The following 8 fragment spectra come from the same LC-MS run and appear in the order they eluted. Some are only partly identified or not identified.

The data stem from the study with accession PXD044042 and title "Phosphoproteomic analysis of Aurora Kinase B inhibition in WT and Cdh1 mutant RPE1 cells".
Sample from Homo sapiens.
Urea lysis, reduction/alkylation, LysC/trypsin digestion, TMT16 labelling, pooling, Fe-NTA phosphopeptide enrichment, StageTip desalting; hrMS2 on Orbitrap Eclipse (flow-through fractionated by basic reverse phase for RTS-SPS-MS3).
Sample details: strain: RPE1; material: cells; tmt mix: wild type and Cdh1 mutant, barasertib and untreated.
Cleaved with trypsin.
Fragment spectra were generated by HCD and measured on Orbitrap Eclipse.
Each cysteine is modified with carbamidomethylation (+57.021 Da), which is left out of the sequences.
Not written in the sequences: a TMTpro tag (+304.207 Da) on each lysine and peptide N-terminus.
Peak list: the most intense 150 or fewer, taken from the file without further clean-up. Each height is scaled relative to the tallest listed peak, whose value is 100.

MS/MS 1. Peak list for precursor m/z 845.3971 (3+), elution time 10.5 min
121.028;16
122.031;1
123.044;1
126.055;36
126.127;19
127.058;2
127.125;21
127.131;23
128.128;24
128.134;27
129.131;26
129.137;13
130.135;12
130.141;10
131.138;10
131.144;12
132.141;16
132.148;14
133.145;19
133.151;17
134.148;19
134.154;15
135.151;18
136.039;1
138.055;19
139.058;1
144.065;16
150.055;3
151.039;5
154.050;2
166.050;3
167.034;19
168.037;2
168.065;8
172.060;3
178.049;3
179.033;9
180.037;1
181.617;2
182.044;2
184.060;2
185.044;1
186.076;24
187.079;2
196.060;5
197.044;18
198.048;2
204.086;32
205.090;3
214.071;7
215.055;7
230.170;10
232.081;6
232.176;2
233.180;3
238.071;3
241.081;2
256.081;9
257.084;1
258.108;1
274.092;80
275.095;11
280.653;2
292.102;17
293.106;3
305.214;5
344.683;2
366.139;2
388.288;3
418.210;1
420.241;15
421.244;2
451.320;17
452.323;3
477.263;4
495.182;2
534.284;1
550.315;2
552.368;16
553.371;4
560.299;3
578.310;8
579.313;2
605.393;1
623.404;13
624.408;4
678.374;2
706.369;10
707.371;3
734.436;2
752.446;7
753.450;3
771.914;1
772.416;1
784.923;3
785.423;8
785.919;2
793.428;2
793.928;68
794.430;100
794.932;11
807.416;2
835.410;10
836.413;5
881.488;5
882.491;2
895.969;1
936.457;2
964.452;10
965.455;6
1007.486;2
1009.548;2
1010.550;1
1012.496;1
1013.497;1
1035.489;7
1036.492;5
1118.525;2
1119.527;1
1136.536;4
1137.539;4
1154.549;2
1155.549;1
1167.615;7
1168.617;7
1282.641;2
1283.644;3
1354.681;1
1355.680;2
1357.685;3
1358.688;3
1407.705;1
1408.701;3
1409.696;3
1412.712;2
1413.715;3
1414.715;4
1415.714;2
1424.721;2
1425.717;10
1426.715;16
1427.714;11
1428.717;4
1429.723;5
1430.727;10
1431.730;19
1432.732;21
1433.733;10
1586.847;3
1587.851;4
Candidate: DGTQEEATK + O-linked sugar of composition HexNAc1Hex1NeuAc2 (+947.323 Da) (site open) 0.90
Peak labels:
- 794.43: Y0²⁺ M+1
- 274.09: ox NeuAc-H2O
- 793.93: Y0²⁺
- 204.09: ox HexNAc
- 128.13: reporter
- 129.13: reporter
- 128.13: reporter
- 186.08: ox HexNAc-H2O
- 127.13: reporter
- 127.13: reporter
- 134.15: reporter
- 126.13: reporter
- 138.06: ox HexNAc fragment
- 133.15: reporter
- 135.15: reporter
- 292.10: ox NeuAc
- 451.32: y1
- 133.15: reporter
- 552.37: y2
- 144.07: ox HexNAc fragment
- 132.14: reporter
- 134.15: reporter
- 420.24: b1
- 132.15: reporter
- 129.14: reporter
- 623.40: y3
- 131.14: reporter
- 130.14: reporter
- 275.10: ox NeuAc-H2O M+1
- 794.93: Y0²⁺ M+2
- 835.41: b5
- 964.45: b6
- 131.14: reporter
- 130.14: reporter
- 706.37: b4
- 578.31: b3
- 168.07: ox HexNAc-2H2O
- 1168.62: y8 M+1
- 1035.49: b7
- 752.45: y4
- 1167.62: y8
- 965.46: b6 M+1
- 305.21: intact tag
- 836.41: b5 M+1
- 881.49: y5
- 1036.49: b7 M+1
- 1136.54: b8
- 477.26: b2
- 624.41: y3 M+1
- 553.37: y2 M+1
- 1587.85: Y0 M+1
- 1137.54: b8 M+1
- 707.37: b4 M+1
- 205.09: ox HexNAc M+1
- 452.32: y1 M+1
- 1586.85: Y0
- 753.45: y4 M+1
- 293.11: ox NeuAc M+1
- 560.30: b3-H2O
- 550.32: a3
- 421.24: b1 M+1
- 678.37: a4
- 187.08: ox HexNAc-H2O M+1
- 807.42: a5
- 936.46: a6
- 579.31: b3 M+1
- 882.49: y5 M+1
- 366.14: ox HexHexNAc
- 1009.55: y6
- 1118.53: b8-H2O
- 734.44: y4-H2O
- 139.06: ox HexNAc fragment M+1
- 1010.55: y6 M+1
- 1119.53: b8-H2O M+1
- 605.39: y3-H2O
- 258.11: internal-QE

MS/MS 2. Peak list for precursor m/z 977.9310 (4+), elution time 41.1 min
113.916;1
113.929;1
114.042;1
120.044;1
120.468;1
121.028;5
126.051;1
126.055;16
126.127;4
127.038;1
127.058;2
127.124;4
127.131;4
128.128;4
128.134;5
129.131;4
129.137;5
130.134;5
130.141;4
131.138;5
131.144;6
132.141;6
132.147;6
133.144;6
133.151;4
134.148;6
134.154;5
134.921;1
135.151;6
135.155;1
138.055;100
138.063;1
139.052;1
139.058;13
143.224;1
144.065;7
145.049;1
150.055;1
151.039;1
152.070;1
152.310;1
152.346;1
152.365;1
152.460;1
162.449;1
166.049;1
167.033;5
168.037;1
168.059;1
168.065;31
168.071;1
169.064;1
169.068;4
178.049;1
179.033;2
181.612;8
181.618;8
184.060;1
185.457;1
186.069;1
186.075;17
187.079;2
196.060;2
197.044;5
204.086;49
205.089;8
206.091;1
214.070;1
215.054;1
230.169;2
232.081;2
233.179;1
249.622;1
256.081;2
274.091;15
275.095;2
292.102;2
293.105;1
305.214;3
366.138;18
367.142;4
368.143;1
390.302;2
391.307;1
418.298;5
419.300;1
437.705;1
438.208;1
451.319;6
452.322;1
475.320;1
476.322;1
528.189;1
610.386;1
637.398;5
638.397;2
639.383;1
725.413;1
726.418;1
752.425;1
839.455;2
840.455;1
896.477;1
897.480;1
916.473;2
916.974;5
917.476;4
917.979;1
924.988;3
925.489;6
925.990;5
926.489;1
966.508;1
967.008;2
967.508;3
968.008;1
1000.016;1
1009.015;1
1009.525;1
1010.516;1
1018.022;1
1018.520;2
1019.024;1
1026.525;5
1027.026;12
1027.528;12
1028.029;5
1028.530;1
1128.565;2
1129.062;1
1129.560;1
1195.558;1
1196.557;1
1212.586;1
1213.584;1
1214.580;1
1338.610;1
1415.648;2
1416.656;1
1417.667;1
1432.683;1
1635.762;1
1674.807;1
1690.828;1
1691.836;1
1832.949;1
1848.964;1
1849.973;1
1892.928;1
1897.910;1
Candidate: IGYSNNGSDWK with an N-glycan of about 2060 Da, composition not settled 0.90
Peak labels:
- 138.06: ox HexNAc fragment
- 204.09: ox HexNAc
- 168.07: ox HexNAc-2H2O
- 366.14: ox HexHexNAc
- 186.08: ox HexNAc-H2O
- 274.09: ox NeuAc-H2O
- 139.06: ox HexNAc fragment M+1
- 205.09: ox HexNAc M+1
- 144.07: ox HexNAc fragment
- 135.15: reporter
- 134.15: reporter
- 132.14: reporter
- 451.32: y1
- 925.49: Y0²⁺ M+1
- 133.14: reporter
- 131.14: reporter
- 132.15: reporter
- 925.99: Y0²⁺ M+2
- 637.40: y2
- 128.13: reporter
- 418.30: b1
- 134.15: reporter
- 130.13: reporter
- 131.14: reporter
- 129.14: reporter
- 1026.53: Y1²⁺
- 126.13: reporter
- 129.13: reporter
- 367.14: ox HexHexNAc M+1
- 127.12: reporter
- 169.07: ox HexNAc-2H2O M+1
- 128.13: reporter
- 133.15: reporter
- 127.13: reporter
- 130.14: reporter
- 305.21: intact tag
- 924.99: Y0²⁺
- 292.10: ox NeuAc
- 275.10: ox NeuAc-H2O M+1
- 390.30: a1
- 638.40: y2 M+1
- 187.08: ox HexNAc-H2O M+1
- 839.46: b5
- 1213.58: b9 M+1
- 926.49: Y0²⁺ M+3
- 419.30: b1 M+1
- 896.48: y5
- 475.32: b2
- 452.32: y1 M+1
- 840.46: b5 M+1
- 1212.59: b9
- 752.43: y3
- 206.09: ox HexNAc M+2
- 897.48: y5 M+1
- 368.14: ox HexHexNAc M+2
- 1214.58: b9 M+2
- 293.11: ox NeuAc M+1
- 476.32: b2 M+1
- 391.31: a1 M+1
- 135.16: reporter

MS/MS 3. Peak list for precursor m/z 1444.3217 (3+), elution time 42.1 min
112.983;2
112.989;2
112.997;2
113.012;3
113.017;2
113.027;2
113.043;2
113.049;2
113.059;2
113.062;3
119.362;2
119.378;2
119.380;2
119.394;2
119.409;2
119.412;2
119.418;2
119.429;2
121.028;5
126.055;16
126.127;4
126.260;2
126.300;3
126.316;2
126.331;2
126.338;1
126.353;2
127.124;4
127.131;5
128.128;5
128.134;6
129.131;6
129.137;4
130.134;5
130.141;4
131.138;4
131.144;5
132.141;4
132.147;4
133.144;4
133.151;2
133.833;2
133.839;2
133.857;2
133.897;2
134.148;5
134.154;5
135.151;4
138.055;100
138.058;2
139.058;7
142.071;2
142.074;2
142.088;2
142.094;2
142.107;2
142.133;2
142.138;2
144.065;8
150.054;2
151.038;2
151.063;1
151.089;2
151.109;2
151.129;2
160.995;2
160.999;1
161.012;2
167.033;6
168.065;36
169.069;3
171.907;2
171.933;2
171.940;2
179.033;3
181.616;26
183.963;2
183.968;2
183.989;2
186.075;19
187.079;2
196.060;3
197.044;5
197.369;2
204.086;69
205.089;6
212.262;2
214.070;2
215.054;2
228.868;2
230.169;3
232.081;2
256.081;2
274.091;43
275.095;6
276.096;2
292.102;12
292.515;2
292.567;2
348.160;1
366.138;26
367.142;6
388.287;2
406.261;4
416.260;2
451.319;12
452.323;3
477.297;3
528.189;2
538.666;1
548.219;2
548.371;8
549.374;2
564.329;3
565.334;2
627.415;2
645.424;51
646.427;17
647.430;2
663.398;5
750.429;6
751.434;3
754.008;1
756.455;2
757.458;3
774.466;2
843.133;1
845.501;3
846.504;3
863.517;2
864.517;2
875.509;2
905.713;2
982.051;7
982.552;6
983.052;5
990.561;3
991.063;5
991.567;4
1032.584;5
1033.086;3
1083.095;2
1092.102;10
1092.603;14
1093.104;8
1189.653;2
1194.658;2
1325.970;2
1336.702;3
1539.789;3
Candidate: TASVSINQTEPPK, glycosylated (about 2351 Da of glycan, composition uncertain) 0.90
Peak labels:
- 138.06: ox HexNAc fragment
- 204.09: ox HexNAc
- 645.42: y3
- 168.07: ox HexNAc-2H2O
- 366.14: ox HexHexNAc
- 186.08: ox HexNAc-H2O
- 646.43: y3 M+1
- 1092.60: Y1²⁺ M+1
- 451.32: y1
- 1092.10: Y1²⁺
- 1093.10: Y1²⁺ M+2
- 548.37: y2
- 144.07: ox HexNAc fragment
- 139.06: ox HexNAc fragment M+1
- 205.09: ox HexNAc M+1
- 750.43: b5
- 128.13: reporter
- 367.14: ox HexHexNAc M+1
- 129.13: reporter
- 134.15: reporter
- 130.13: reporter
- 134.15: reporter
- 131.14: reporter
- 127.13: reporter
- 663.40: b4
- 991.06: Y0²⁺ M+1
- 128.13: reporter
- 991.57: Y0²⁺ M+2
- 129.14: reporter
- 132.14: reporter
- 127.12: reporter
- 135.15: reporter
- 132.15: reporter
- 131.14: reporter
- 133.14: reporter
- 130.14: reporter
- 126.13: reporter
- 406.26: b1
- 990.56: Y0²⁺
- 477.30: b2
- 564.33: b3
- 169.07: ox HexNAc-2H2O M+1
- 452.32: y1 M+1
- 751.43: b5 M+1
- 845.50: b6-H2O
- 187.08: ox HexNAc-H2O M+1
- 863.52: b6
- 875.51: y5
- 528.19: ox Hex2HexNAc
- 647.43: y3 M+2
- 864.52: b6 M+1
- 133.15: reporter
- 756.46: y4-H2O
- 549.37: y2 M+1
- 627.42: y3-H2O
- 774.47: y4
- 565.33: b3 M+1

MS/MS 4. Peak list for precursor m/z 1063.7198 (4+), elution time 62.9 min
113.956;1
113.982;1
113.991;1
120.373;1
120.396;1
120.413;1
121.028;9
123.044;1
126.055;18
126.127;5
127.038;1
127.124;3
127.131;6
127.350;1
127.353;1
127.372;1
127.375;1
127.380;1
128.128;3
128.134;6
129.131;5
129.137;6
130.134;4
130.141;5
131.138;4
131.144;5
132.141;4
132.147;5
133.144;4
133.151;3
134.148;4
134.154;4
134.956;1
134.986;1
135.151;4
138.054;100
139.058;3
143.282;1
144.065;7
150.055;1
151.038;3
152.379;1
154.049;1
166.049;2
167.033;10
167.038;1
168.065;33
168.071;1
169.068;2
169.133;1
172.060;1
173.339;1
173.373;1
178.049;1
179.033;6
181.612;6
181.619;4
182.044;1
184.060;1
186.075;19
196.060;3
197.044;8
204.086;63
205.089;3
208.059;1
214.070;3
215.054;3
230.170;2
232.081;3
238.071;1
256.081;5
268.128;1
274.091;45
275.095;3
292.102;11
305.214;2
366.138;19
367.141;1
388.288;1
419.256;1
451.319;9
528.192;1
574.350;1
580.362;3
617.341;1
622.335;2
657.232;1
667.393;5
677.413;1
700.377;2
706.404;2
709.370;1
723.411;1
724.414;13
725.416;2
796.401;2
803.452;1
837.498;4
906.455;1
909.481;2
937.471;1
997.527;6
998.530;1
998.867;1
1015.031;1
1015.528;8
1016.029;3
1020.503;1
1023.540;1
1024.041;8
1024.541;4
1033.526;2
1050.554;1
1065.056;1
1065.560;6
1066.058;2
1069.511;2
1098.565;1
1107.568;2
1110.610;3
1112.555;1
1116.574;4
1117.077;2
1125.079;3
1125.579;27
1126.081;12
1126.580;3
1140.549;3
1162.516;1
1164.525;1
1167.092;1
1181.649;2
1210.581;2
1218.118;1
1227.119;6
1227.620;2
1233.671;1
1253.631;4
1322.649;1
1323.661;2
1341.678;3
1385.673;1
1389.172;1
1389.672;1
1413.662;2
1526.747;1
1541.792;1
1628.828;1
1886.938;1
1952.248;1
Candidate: N[Glycan:HexNAc4Hex5NeuAc2]SSLCALCIGSEK 0.90
Peak labels:
- 138.05: ox HexNAc fragment
- 204.09: ox HexNAc
- 274.09: ox NeuAc-H2O
- 168.07: ox HexNAc-2H2O
- 1125.58: Y1²⁺
- 366.14: ox HexHexNAc
- 186.08: ox HexNAc-H2O
- 724.41: y4
- 1126.08: Y1²⁺ M+1
- 292.10: ox NeuAc
- 451.32: y1
- 1024.04: Y0²⁺
- 144.07: ox HexNAc fragment
- 128.13: reporter
- 997.53: y6
- 127.13: reporter
- 129.14: reporter
- 1227.12: Y2²⁺
- 129.13: reporter
- 126.13: reporter
- 132.15: reporter
- 131.14: reporter
- 130.14: reporter
- 667.39: y3
- 133.14: reporter
- 131.14: reporter
- 134.15: reporter
- 130.13: reporter
- 134.15: reporter
- 837.50: y5
- 135.15: reporter
- 132.14: reporter
- 1024.54: Y0²⁺ M+1
- 1110.61: y7
- 127.12: reporter
- 133.15: reporter
- 128.13: reporter
- 139.06: ox HexNAc fragment M+1
- 275.10: ox NeuAc-H2O M+1
- 205.09: ox HexNAc M+1
- 1341.68: y9
- 580.36: y2
- 1126.58: Y1²⁺ M+2
- 1227.62: Y2²⁺ M+1
- 909.48: a6
- 725.42: y4 M+1
- 305.21: intact tag
- 1210.58: b8
- 1033.53: b7-NH3
- 1181.65: y8
- 169.07: ox HexNAc-2H2O M+1
- 1323.66: b9
- 706.40: b4
- 937.47: b6
- 657.23: ox HexHexNAcNeuAc
- 1389.17: Y4²⁺
- 367.14: ox HexHexNAc M+1
- 1050.55: b7
- 998.53: y6 M+1
- 1389.67: Y4²⁺ M+1

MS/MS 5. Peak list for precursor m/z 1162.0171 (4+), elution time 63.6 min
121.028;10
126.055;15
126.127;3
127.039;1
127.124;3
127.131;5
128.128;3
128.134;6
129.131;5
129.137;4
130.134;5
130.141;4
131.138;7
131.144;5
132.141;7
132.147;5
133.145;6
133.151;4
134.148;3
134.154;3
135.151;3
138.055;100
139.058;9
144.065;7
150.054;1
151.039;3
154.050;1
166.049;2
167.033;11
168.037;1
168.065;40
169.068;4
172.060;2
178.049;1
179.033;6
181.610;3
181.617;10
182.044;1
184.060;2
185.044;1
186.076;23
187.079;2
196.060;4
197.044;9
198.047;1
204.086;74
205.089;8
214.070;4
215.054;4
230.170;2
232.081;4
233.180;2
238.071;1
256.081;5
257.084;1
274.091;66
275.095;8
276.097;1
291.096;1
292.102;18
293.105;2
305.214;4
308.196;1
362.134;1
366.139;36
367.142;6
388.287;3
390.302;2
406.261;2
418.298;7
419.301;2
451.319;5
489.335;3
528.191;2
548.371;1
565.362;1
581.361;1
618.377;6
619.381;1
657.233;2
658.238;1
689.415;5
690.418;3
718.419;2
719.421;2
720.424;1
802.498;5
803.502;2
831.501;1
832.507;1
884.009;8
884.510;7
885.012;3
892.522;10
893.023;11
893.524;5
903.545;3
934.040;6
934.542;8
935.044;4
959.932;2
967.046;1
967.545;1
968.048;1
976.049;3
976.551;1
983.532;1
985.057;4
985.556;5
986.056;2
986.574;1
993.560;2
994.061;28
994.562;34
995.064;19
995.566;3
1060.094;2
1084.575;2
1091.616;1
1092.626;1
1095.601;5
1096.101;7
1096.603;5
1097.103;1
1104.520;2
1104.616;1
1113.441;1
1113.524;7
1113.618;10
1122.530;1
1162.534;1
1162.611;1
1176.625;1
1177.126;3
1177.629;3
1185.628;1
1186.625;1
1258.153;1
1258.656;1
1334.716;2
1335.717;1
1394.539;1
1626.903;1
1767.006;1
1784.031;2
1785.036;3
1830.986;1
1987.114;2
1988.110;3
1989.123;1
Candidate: LAEALTTSQN[Glycan:HexNAc5Hex6NeuAc3]K 0.90
Peak labels:
- 138.06: ox HexNAc fragment
- 204.09: ox HexNAc
- 274.09: ox NeuAc-H2O
- 168.07: ox HexNAc-2H2O
- 366.14: ox HexHexNAc
- 994.56: Y1²⁺ M+1
- 994.06: Y1²⁺
- 186.08: ox HexNAc-H2O
- 995.06: Y1²⁺ M+2
- 292.10: ox NeuAc
- 893.02: Y0²⁺ M+1
- 892.52: Y0²⁺
- 139.06: ox HexNAc fragment M+1
- 275.10: ox NeuAc-H2O M+1
- 205.09: ox HexNAc M+1
- 144.07: ox HexNAc fragment
- 418.30: b1
- 131.14: reporter
- 1096.10: Y2²⁺ M+1
- 132.14: reporter
- 367.14: ox HexHexNAc M+1
- 133.15: reporter
- 618.38: b3
- 128.13: reporter
- 451.32: y1
- 130.13: reporter
- 131.14: reporter
- 127.13: reporter
- 1096.60: Y2²⁺ M+2
- 129.13: reporter
- 132.15: reporter
- 802.50: b5
- 689.42: b4
- 893.52: Y0²⁺ M+2
- 1095.60: Y2²⁺
- 305.21: intact tag
- 129.14: reporter
- 130.14: reporter
- 169.07: ox HexNAc-2H2O M+1
- 133.15: reporter
- 135.15: reporter
- 134.15: reporter
- 995.57: Y1²⁺ M+3
- 127.12: reporter
- 134.15: reporter
- 126.13: reporter
- 690.42: b4 M+1
- 1988.11: Y1 M+1
- 128.13: reporter
- 903.55: b6
- 1785.04: Y0 M+1
- 489.34: b2
- 657.23: ox HexHexNAcNeuAc
- 1987.11: Y1
- 803.50: b5 M+1
- 293.11: ox NeuAc M+1
- 187.08: ox HexNAc-H2O M+1
- 528.19: ox Hex2HexNAc
- 1784.03: Y0
- 390.30: a1
- 419.30: b1 M+1
- 565.36: y2
- 986.57: b7-H2O
- 1097.10: Y2²⁺ M+3
- 1989.12: Y1 M+2
- 276.10: ox NeuAc-H2O M+2
- 619.38: b3 M+1
- 658.24: ox HexHexNAcNeuAc M+1

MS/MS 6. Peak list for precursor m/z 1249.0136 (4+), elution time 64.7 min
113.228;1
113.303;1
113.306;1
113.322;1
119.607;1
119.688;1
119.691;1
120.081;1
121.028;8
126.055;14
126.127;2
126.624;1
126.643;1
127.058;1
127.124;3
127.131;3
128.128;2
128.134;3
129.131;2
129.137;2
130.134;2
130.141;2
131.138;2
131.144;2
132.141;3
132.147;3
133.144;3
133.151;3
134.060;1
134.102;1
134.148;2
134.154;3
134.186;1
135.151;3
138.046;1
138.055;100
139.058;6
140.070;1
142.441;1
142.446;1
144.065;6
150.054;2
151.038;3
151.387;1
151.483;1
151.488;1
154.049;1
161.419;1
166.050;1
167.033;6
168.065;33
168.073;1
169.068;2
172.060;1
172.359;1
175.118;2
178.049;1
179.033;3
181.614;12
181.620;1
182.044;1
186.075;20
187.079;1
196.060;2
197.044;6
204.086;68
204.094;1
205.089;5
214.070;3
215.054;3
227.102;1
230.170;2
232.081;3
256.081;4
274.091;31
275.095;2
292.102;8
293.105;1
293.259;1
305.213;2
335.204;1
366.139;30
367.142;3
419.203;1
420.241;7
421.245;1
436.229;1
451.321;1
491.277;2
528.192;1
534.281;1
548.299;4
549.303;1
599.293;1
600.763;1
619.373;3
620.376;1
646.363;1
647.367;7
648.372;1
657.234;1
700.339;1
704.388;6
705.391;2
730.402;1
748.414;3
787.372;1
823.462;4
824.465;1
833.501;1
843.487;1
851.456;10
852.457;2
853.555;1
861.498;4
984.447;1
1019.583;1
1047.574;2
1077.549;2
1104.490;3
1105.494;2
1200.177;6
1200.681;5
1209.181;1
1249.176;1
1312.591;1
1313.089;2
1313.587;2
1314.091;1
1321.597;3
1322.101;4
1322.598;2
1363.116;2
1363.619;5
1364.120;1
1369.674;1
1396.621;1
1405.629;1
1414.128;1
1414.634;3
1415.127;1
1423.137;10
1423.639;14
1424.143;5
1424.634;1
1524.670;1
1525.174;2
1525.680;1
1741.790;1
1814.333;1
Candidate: DAGVGFPEYQEEDNSTYNFR, glycosylated (about 2351 Da of glycan, composition uncertain) 0.90
Peak labels:
- 138.06: ox HexNAc fragment
- 204.09: ox HexNAc
- 168.07: ox HexNAc-2H2O
- 366.14: ox HexHexNAc
- 186.08: ox HexNAc-H2O
- 1423.64: Y1²⁺ M+1
- 1423.14: Y1²⁺
- 851.46: b6
- 647.37: b4
- 420.24: b1
- 704.39: b5
- 144.07: ox HexNAc fragment
- 139.06: ox HexNAc fragment M+1
- 1424.14: Y1²⁺ M+2
- 205.09: ox HexNAc M+1
- 548.30: b3
- 1322.10: Y0²⁺ M+1
- 823.46: a6
- 132.15: reporter
- 619.37: a4
- 133.15: reporter
- 1321.60: Y0²⁺
- 133.14: reporter
- 128.13: reporter
- 132.14: reporter
- 135.15: reporter
- 367.14: ox HexHexNAc M+1
- 127.12: reporter
- 127.13: reporter
- 134.15: reporter
- 134.15: reporter
- 491.28: b2
- 131.14: reporter
- 131.14: reporter
- 126.13: reporter
- 130.14: reporter
- 129.13: reporter
- 128.13: reporter
- 1322.60: Y0²⁺ M+2
- 129.14: reporter
- 1077.55: b8
- 175.12: y1
- 852.46: b6 M+1
- 130.13: reporter
- 705.39: b5 M+1
- 305.21: intact tag
- 169.07: ox HexNAc-2H2O M+1
- 787.37: y6
- 436.23: y3
- 599.29: y4
- 648.37: b4 M+1
- 120.08: imm(F)
- 187.08: ox HexNAc-H2O M+1
- 227.10: internal-PE
- 421.25: b1 M+1
- 1424.63: Y1²⁺ M+3
- 824.47: a6 M+1
- 620.38: a4 M+1
- 549.30: b3 M+1

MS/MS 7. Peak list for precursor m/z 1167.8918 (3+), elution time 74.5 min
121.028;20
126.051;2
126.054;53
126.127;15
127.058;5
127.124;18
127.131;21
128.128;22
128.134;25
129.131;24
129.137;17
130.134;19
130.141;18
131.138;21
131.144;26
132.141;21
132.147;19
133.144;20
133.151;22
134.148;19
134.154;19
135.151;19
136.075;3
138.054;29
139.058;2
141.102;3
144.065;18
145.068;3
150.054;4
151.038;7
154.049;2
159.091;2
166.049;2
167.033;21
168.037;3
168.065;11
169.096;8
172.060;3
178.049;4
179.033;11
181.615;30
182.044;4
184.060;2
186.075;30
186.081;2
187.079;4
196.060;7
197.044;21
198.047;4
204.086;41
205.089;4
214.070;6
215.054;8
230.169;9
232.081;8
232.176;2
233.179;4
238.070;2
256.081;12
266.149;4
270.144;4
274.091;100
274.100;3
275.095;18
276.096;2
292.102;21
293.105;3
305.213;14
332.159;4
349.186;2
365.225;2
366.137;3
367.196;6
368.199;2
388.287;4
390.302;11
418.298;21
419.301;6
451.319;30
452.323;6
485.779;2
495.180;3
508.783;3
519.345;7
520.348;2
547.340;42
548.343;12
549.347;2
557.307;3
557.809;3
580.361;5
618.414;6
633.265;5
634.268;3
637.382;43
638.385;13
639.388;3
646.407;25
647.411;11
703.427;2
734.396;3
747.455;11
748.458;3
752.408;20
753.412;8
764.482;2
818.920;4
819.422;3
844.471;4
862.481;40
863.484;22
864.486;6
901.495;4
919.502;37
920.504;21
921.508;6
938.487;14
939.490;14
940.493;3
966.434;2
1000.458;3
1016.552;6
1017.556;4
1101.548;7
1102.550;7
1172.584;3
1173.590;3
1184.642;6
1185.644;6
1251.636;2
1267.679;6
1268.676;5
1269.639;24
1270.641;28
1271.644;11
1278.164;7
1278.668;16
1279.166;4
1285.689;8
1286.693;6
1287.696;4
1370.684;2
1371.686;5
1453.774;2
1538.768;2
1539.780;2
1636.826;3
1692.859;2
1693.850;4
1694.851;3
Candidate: no confident match

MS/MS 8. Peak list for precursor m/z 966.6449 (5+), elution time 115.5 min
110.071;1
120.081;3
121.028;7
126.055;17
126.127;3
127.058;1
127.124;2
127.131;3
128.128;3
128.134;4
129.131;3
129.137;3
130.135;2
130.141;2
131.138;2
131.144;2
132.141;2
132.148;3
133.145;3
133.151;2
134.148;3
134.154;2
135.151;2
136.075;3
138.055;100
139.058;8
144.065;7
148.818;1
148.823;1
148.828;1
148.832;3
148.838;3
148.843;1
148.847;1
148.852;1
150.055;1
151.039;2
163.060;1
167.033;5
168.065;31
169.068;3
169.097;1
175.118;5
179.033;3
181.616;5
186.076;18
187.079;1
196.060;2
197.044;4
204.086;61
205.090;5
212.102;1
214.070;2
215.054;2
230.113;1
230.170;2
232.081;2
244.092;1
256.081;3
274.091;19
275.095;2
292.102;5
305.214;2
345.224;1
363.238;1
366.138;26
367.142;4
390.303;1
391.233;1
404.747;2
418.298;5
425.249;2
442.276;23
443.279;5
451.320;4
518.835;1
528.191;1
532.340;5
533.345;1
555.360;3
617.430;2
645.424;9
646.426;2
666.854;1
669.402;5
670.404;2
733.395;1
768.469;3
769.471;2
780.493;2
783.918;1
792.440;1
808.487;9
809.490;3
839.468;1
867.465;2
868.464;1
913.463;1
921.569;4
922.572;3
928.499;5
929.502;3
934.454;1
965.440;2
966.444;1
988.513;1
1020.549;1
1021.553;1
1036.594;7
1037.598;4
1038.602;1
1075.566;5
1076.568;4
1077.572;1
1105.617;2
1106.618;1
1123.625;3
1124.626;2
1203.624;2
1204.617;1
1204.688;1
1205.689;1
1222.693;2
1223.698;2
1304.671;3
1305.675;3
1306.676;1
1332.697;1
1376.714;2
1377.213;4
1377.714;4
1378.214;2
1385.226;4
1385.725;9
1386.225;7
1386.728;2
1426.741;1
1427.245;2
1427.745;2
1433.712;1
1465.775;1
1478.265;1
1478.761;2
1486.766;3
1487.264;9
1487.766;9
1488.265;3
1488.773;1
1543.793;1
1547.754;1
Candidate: LNLYLDSVNETQFCVNIPAVR carrying about 2060 Da of N-glycan of unsettled composition 0.90
Peak labels:
- 138.06: ox HexNAc fragment
- 204.09: ox HexNAc
- 168.07: ox HexNAc-2H2O
- 366.14: ox HexHexNAc
- 442.28: y4
- 274.09: ox NeuAc-H2O
- 186.08: ox HexNAc-H2O
- 808.49: b4
- 645.42: b3
- 1385.73: Y0²⁺ M+1
- 1487.77: Y1²⁺ M+2
- 1487.26: Y1²⁺ M+1
- 139.06: ox HexNAc fragment M+1
- 1386.23: Y0²⁺ M+2
- 144.07: ox HexNAc fragment
- 1036.59: b6
- 928.50: y8
- 669.40: y6
- 418.30: b1
- 443.28: y4 M+1
- 292.10: ox NeuAc
- 532.34: b2
- 1075.57: y9
- 175.12: y1
- 205.09: ox HexNAc M+1
- 367.14: ox HexHexNAc M+1
- 1076.57: y9 M+1
- 921.57: b5
- 1037.60: b6 M+1
- 1385.23: Y0²⁺
- 128.13: reporter
- 129.13: reporter
- 1486.77: Y1²⁺
- 1123.63: b7
- 169.07: ox HexNAc-2H2O M+1
- 127.13: reporter
- 120.08: imm(F)
- 809.49: b4 M+1
- 134.15: reporter
- 768.47: y7
- 929.50: y8 M+1
- 133.15: reporter
- 1305.68: y11 M+1
- 555.36: y5
- 136.08: imm(Y)
- 132.15: reporter
- 126.13: reporter
- 1488.27: Y1²⁺ M+3
- 1304.67: y11
- 129.14: reporter
- 128.13: reporter
- 922.57: b5 M+1
- 425.25: y4-NH3
- 127.12: reporter
- 134.15: reporter
- 135.15: reporter
- 1222.69: b8
- 132.14: reporter
- 133.15: reporter
- 646.43: b3 M+1
- 131.14: reporter
- 131.14: reporter
- 1203.62: y10
- 670.40: y6 M+1
- 130.14: reporter
- 275.10: ox NeuAc-H2O M+1
- 1105.62: b7-H2O
- 617.43: a3
- 769.47: y7 M+1
- 1124.63: b7 M+1
- 305.21: intact tag
- 130.14: reporter
- 1386.73: Y0²⁺ M+3
- 780.49: a4
- 1223.70: b8 M+1
- 390.30: a1
- 528.19: ox Hex2HexNAc
- 1077.57: y9 M+2
- 187.08: ox HexNAc-H2O M+1
- 1204.62: y10 M+1
- 1204.69: b8-H2O
- 230.11: internal-TQ
- 1205.69: b8-H2O M+1
- 1106.62: b7-H2O M+1
- 169.10: internal-PA
- 1306.68: y11 M+2
- 212.10: internal-TQ-H2O
- 1038.60: b6 M+2
- 533.35: b2 M+1
- 244.09: internal-NE